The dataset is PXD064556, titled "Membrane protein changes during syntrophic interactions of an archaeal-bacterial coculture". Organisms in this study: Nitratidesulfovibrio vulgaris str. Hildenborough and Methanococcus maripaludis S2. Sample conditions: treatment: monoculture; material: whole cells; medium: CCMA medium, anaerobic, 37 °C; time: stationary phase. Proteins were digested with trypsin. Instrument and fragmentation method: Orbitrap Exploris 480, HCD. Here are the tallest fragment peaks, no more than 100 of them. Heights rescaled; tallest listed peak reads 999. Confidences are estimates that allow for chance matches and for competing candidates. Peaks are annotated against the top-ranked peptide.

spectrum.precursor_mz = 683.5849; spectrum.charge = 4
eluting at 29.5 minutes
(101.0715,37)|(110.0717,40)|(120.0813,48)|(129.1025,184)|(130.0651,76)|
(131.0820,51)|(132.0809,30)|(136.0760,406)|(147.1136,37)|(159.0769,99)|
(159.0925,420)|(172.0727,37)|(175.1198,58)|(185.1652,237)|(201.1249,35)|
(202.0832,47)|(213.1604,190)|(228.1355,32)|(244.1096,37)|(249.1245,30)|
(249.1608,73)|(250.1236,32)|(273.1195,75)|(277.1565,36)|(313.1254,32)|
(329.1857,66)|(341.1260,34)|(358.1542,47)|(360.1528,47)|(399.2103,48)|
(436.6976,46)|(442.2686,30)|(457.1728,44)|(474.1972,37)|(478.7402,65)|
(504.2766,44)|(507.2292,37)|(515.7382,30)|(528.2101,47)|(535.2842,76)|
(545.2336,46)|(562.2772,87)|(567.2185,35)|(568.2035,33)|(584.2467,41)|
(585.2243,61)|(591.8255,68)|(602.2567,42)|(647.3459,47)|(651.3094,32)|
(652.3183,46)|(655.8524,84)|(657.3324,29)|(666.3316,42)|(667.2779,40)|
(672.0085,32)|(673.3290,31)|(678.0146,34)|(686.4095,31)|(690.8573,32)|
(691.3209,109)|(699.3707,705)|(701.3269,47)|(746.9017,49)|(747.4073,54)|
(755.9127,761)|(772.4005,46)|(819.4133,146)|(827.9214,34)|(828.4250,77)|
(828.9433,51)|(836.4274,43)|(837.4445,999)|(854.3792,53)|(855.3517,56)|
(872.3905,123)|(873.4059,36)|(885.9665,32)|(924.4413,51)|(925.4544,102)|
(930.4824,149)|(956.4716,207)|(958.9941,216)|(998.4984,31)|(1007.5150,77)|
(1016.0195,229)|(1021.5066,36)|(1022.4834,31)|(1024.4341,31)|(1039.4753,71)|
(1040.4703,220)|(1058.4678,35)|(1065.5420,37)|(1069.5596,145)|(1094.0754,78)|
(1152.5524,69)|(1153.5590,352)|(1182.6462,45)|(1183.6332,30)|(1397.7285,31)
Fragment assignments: 175.12 (y1 +R), 399.21 (y3 +HS), 562.28 (y4 +Y), 691.32 (y5 +E), 819.41 (y6 +K), 956.47 (y7 +H), 478.74 (y7++), 1069.56 (y8 +L), 535.28 (y8++), 1182.65 (y9 +I), 591.83 (y9++), 655.85 (y10++ +Q), 1397.73 (y11 +S), 699.37 (y11++), 755.91 (y12++ +L), 504.28 (y12+++), 837.44 (y13++ +Y), 930.48 (y14++ +W), 958.99 (y15++ +G), 1016.02 (y16++ +N), 1065.54 (y17++ +V), 1094.08 (y18++ +G), 159.08 (b2 +TG), 273.12 (b3 +N), 360.15 (b4 +S), 474.20 (b5 +N), 545.23 (b6 +A), 602.26 (b7 +G), 701.33 (b8 +V), 872.39 (b10 +NG), 1058.47 (b11 +W), 647.35 (y10-NH3++), 690.86 (y11-NH3++), 746.90 (y12-H2O++), 747.41 (y12-NH3++), 828.94 (y13-NH3++), 1007.52 (y16-NH3++), 457.17 (b5-NH3), 528.21 (b6-NH3), 584.25 (b7-H2O), 585.22 (b7-NH3), 854.38 (b10-H2O), 855.35 (b10-NH3), 1040.47 (b11-H2O), 131.08 (a2), 673.33 (a8), 172.07 (int. GN), 201.12 (int. LS), 202.08 (int. NS), 228.14 (int. AGV), 244.11 (int. GW), 249.16 (int. YL-CO), 277.16 (int. YL), 329.19 (int. LSQ), 358.15 (int. NGW), 442.27 (int. LSQI), 101.07 (imm Q), 110.07 (imm H), 136.08 (imm Y), 159.09 (imm W)
Suggested sequence: TGNSNAGVNGWYLSQILHKEYHSR 0.45; TGNSNAGVNGWYLSQLLHKEYHSR 0.45